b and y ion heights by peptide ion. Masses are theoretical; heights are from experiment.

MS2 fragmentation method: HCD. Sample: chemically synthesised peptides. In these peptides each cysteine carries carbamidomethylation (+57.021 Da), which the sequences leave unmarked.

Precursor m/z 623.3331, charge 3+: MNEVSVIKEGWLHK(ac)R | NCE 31
'175.119': 7 <y1>
'246.091': 28 <b2>
'345.224': 6 <y2>
'375.133': 35 <b3>
'482.283': 24 <y3>
'548.307': 43 <y8++>
'595.367': 9 <y4>
'604.849': 29 <y9++>
'654.383': 8 <y10++>
'697.899': 100 <y11++>
'747.433': 59 <y12++>
'811.954': 62 <y13++>
'838.468': 37 <y6>
'868.976': 52 <y14++>
'967.511': 37 <y7>
'1095.606': 18 <y8>
'1208.690': 10 <y9>

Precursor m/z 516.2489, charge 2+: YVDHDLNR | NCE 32
'175.119': 9 <y1>
'263.139': 14 <b2>
'289.162': 4 <y2>
'327.670': 50 <y5++>
'378.166': 5 <b3>
'385.183': 71 <y6++>
'402.246': 22 <y3>
'434.717': 35 <y7++>
'515.225': 2 <b4>
'517.273': 38 <y4>
'630.252': 4 <b5>
'654.332': 48 <y5>
'743.336': 2 <b6>
'769.359': 100 <y6>
'857.379': 1 <b7>
'868.427': 9 <y7>

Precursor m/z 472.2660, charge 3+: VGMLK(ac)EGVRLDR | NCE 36
'157.097': 6 <b2>
'175.119': 50 <y1>
'358.214': 12 <y6++>
'403.230': 3 <y3>
'422.735': 10 <y7++>
'507.788': 28 <y8++>
'559.331': 1 <y4>
'564.330': 47 <y9++>
'629.850': 25 <y10++>
'658.361': 100 <y11++>
'844.464': 1 <y7>

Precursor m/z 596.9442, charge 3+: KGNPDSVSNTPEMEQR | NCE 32
'175.119': 8 <y1>
'199.113': 5 <b4++>
'300.167': 6 <b3>
'303.178': 14 <y2>
'393.193': 1 <b8++>
'395.182': 39 <y6++>
'432.220': 8 <y3>
'445.705': 1 <y7++>
'500.738': 8 <b10++>
'512.246': 7 <b5>
'563.261': 25 <y4>
'599.278': 14 <b6>
'692.303': 21 <y5>
'698.347': 20 <b7>
'785.379': 12 <b8>
'789.356': 100 <y6>
'890.404': 5 <y7>
'899.422': 22 <b9>
'1000.469': 8 <b10>
'1091.479': 2 <y9>

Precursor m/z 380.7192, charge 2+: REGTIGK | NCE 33
'147.113': 57 <y1>
'204.134': 67 <y2>
'286.151': 5 <b2>
'317.218': 5 <y3>
'343.172': 6 <b3>
'444.220': 100 <b4>
'557.304': 34 <b5>
'614.326': 45 <b6>

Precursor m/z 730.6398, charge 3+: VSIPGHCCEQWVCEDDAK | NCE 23
'147.113': 2 <y1>
'187.108': 10 <b2>
'218.150': 4 <y2>
'300.192': 2 <b3>
'369.142': 1 <y6++>
'418.676': 6 <y7++>
'448.204': 1 <y4>
'511.716': 1 <y8++>
'520.718': 2 <b9++>
'575.745': 2 <y9++>
'584.747': 10 <b10++>
'677.787': 11 <b11++>
'727.321': 7 <b12++>
'737.277': 31 <y6>
'836.345': 21 <y7>
'945.864': 100 <y15++>
'1002.406': 13 <y16++>
'1022.425': 10 <y8>
'1045.922': 12 <y17++>
'1168.487': 8 <b10>

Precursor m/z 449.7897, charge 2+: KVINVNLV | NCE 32
'118.086': 100 <y1>
'228.171': 9 <b2>
'231.170': 34 <y2>
'341.255': 33 <b3>
'455.298': 58 <b4>
'554.366': 88 <b5>
'668.409': 98 <b6>
'781.493': 28 <b7>

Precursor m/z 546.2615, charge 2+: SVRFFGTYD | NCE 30
'134.045': 21 <y1>
'187.108': 5 <b2>
'297.108': 52 <y2>
'343.209': 9 <b3>
'398.156': 2 <y3>
'398.211': 4 <b7++>
'490.277': 4 <b4>
'637.346': 15 <b5>
'694.367': 19 <b6>
'795.415': 100 <b7>
'905.415': 8 <y7>
'958.478': 12 <b8>